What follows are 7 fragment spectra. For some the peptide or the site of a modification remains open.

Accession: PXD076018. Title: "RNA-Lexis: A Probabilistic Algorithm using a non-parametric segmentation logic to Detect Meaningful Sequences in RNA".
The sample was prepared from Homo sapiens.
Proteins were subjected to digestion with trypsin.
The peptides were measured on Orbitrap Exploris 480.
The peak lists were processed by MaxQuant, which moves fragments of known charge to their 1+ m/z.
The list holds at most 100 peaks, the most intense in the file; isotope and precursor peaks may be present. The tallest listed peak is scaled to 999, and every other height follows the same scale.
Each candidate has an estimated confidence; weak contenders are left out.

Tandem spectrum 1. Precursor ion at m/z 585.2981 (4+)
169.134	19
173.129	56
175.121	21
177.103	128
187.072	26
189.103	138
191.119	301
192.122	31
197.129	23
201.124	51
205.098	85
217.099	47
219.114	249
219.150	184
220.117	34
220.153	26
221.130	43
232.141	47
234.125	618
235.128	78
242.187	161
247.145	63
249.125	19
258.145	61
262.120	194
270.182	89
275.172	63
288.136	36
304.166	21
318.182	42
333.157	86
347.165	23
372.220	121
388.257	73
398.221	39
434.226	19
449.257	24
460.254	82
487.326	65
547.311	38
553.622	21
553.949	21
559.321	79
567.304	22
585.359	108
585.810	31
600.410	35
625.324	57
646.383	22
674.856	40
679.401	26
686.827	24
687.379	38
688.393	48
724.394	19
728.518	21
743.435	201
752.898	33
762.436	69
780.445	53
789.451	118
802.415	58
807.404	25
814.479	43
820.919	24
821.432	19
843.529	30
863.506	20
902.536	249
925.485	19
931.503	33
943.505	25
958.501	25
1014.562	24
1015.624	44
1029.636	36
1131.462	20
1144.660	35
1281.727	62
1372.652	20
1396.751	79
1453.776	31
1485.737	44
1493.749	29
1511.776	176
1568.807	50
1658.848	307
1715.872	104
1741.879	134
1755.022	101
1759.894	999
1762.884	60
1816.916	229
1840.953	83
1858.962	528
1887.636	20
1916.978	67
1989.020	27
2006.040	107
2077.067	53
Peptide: (cam)-GFAFVTFDDHDSVDKIVIQK (70%)
Measured neutral mass: 2337.163 Da
Explained peaks: 275.172 is y2; 388.257 is y3; 487.326 is y4; 600.410 is y5; 843.529 is y7; 1029.636 is y9; 1144.660 is y10; 1281.727 is y11; 1396.751 is y12; 1511.776 is y13; 1658.848 is y14; 553.622 is y14+++; 1759.894 is y15; 1858.962 is y16; 2006.040 is y17; 2077.067 is y18; 262.120 is b2; 333.157 is b3; 258.145 is y2-NH3; 820.919 is y14-H2O++; 1741.879 is y15-H2O; 1840.953 is y16-H2O; 1989.020 is y17-NH3; 234.125 is a2; 173.129 is internal-VT-CO; 191.119 is internal-FA-CO; 201.124 is internal-VT; 219.114 is internal-FA; 219.150 is internal-FV-CO; 221.130 is internal-TF-CO; 242.187 is internal-KI; 247.145 is internal-FV; 249.125 is internal-TF; 318.182 is internal-AFV; 192.122 is internal-FA-CO 13C; 220.117 is internal-FA 13C; 220.153 is internal-FV-CO 13C; 235.128 is a2 13C

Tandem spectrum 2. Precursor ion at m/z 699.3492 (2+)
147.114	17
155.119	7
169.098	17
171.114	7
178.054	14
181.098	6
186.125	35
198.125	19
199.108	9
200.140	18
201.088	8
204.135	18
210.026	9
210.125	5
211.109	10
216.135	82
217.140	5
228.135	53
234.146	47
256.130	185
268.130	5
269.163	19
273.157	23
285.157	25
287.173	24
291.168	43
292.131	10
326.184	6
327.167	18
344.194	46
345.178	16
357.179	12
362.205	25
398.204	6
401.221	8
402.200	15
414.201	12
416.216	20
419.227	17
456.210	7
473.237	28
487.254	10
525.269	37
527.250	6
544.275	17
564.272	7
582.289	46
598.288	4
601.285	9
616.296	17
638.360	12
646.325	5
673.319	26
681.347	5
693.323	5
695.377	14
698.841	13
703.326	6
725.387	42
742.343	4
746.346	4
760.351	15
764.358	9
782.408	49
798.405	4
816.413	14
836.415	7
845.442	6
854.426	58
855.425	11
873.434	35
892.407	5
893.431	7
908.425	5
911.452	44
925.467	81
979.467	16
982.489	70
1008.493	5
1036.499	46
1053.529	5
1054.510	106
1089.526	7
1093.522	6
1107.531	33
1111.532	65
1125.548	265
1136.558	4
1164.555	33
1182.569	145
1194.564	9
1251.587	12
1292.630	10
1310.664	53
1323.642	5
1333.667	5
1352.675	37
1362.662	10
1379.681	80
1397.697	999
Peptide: SK(cam)AEAESLYQSK (40%) / SKAEAE(cam)SLYQSK (10%) / SKAE(cam)AESLYQSK (10%) / (cam)-SKAEAESLYQSK (5%)
The peaks do not settle the modification site.
Measured neutral mass: 1396.684 Da
Explained peaks under the best match: 147.114 is y1; 234.146 is y2; 362.205 is y3; 525.269 is y4; 725.387 is y6; 854.426 is y7; 925.467 is y8; 1054.510 is y9; 1125.548 is y10; 1310.664 is y11; 273.157 is b2; 344.194 is b3; 473.237 is b4; 544.275 is b5; 673.319 is b6; 760.351 is b7; 873.434 is b8; 1036.499 is b9; 1164.555 is b10; 1251.587 is b11; 216.135 is y2-H2O; 345.178 is y3-NH3; 836.415 is y7-H2O; 1107.531 is y10-H2O; 256.130 is b2-NH3; 326.184 is b3-H2O; 327.167 is b3-NH3; 456.210 is b4-NH3; 527.250 is b5-NH3; 742.343 is b7-H2O; 845.442 is a8; 1136.558 is a10; 1397.697 is precursor; 201.088 is internal-AE; 292.131 is internal-YQ; 217.140 is y2-H2O 13C; 855.425 is y7 13C

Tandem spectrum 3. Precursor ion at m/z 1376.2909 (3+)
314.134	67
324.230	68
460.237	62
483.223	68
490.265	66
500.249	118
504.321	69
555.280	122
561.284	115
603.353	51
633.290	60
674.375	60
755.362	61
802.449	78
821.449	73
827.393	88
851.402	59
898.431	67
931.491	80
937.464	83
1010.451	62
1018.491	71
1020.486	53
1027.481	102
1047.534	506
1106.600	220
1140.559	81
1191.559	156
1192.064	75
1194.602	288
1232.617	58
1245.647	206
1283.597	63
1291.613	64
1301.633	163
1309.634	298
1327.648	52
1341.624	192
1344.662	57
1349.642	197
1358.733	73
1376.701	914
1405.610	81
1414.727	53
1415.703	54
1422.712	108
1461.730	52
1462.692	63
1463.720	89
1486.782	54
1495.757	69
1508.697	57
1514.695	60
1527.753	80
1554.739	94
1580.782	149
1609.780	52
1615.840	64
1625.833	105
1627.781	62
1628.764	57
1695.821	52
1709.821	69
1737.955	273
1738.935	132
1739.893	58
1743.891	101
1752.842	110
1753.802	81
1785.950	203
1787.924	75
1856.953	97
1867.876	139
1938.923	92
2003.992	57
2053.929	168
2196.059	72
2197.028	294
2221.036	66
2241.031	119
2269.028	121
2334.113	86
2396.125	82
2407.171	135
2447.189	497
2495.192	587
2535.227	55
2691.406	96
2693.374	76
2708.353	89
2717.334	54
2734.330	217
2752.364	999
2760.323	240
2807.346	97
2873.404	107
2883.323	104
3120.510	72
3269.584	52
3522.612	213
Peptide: SLGQNPTEAELQDMINEVDADGNGTIDFPEFLTMM(cam)AR (10%) / SLGQNPTEAELQDMINEVDADGNGTIDFPEFLTM(cam)MAR (10%) / SLGQNPTEAELQDMINEVDADGNGTIDFPE(cam)FLTMMAR (5%) / SLGQNPTEAELQDMINEVDADGNGTID(cam)FPEFLTMMAR (5%)
The peaks do not settle the modification site.
Measured neutral mass: 4125.851 Da
Explained peaks under the best match: 1527.753 is y12; 1628.764 is y13; 500.249 is b5; 827.393 is b8; 898.431 is b9; 1027.481 is b10; 1140.559 is b11; 1514.695 is b14; 1627.781 is b15; 755.362 is y12-H2O++; 483.223 is b5-NH3; 1010.451 is b10-NH3; 1609.780 is b15-H2O

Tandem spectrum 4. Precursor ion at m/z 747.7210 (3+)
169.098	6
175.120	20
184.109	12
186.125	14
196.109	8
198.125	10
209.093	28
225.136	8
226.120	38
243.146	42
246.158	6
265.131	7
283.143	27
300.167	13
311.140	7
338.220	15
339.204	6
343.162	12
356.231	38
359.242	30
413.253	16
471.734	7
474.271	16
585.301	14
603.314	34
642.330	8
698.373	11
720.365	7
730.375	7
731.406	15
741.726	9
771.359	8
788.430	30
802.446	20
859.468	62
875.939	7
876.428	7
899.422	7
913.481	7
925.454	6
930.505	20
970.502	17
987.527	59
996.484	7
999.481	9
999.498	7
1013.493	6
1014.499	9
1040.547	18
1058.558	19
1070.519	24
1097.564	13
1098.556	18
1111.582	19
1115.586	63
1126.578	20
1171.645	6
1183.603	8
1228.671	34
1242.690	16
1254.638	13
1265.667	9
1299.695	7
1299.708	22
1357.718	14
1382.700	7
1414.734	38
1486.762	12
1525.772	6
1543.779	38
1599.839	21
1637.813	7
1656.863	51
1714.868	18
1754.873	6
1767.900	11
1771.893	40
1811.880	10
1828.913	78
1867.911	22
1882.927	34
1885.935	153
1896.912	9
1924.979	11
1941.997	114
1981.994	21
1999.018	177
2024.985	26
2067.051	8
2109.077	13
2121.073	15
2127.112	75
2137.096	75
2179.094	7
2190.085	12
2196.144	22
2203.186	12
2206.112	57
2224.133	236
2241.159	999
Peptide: unknown
Measured neutral mass: 2240.141 Da

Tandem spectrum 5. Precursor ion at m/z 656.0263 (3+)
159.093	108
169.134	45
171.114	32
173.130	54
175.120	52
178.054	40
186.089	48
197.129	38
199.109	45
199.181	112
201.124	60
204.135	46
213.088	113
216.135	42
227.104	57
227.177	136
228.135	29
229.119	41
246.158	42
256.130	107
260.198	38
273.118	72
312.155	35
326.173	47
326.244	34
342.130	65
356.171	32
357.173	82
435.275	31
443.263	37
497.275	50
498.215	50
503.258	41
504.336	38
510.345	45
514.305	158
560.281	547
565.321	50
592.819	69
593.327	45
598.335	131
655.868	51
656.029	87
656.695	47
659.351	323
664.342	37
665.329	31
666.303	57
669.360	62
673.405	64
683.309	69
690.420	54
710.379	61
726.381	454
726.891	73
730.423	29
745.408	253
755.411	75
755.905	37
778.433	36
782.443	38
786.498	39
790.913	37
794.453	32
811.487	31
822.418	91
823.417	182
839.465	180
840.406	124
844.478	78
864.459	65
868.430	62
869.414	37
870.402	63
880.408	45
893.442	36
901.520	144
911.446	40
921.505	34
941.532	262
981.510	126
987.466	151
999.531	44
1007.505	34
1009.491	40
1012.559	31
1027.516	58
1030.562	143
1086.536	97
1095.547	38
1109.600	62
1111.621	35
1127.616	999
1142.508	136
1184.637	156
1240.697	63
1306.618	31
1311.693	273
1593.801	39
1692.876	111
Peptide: no peptide assigned
Measured neutral mass: 1965.057 Da

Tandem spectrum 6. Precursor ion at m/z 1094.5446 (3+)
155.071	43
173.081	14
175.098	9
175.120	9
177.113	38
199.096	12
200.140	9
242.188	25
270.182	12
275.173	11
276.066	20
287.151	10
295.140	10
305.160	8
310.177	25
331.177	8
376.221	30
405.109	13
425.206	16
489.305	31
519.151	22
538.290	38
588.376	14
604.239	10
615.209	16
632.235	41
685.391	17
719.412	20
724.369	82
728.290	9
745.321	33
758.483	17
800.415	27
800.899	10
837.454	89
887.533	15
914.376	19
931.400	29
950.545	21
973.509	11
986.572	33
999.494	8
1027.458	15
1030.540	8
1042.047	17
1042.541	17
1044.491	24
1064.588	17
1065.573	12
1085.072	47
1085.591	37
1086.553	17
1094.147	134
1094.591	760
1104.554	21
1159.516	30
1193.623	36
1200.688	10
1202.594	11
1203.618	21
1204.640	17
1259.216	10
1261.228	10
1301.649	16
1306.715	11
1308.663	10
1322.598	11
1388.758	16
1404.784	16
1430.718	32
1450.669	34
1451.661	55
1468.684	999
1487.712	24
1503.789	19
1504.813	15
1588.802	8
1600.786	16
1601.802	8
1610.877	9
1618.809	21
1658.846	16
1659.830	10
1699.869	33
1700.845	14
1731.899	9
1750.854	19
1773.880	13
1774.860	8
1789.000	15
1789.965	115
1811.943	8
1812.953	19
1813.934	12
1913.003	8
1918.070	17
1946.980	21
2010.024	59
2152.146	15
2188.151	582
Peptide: TC(cam)LGPKSM(ox)MKMLLDPMGGIVMTNDGNAILR with an M+1 precursor (20%) / TC(cam)LGPKSMMKM(ox)LLDPMGGIVMTNDGNAILR with an M+1 precursor (20%) / TC(cam)LGPKSMM(ox)KMLLDPMGGIVMTNDGNAILR with an M+1 precursor (15%)
The peaks do not settle the modification site.
Measured neutral mass: 3280.612 Da (M+1 peak)
Explained peaks under the best match: 175.120 is y1; 973.509 is y9; 1104.554 is y10; 1203.618 is y11; 1658.846 is y16; 1773.880 is y17; 1086.553 is y10-H2O

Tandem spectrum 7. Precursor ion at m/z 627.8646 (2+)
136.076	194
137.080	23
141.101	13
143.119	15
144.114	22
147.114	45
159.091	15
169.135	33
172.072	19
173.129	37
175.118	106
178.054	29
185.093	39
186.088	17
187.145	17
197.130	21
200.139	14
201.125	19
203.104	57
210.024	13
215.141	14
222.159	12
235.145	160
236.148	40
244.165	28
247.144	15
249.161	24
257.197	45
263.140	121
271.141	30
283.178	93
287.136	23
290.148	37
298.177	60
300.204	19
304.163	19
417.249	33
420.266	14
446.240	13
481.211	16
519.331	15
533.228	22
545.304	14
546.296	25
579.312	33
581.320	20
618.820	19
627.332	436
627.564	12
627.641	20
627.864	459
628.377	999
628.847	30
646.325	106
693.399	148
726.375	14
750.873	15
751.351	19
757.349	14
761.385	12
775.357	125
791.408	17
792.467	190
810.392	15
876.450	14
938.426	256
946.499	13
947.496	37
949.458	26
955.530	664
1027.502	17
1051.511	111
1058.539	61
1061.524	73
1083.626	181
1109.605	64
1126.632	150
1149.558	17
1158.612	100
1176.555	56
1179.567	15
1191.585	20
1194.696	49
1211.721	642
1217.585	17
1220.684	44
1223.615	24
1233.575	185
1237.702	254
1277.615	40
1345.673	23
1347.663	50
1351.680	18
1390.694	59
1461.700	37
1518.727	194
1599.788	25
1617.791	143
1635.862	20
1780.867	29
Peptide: KK(carb)YVIYIER (65%) / K(carb)KYVIYIER (20%)
The peaks do not settle the modification site.
Measured neutral mass: 1253.715 Da
Explained peaks under the best match: 175.118 is y1; 304.163 is y2; 417.249 is y3; 693.399 is y5; 792.467 is y6; 955.530 is y7; 1126.632 is y8; 300.204 is b2; 287.136 is y2-NH3; 1109.605 is y8-NH3; 283.178 is b2-NH3; 446.240 is b3-NH3; 627.864 is precursor++; 136.076 is imm. Y; 137.080 is imm. Y 13C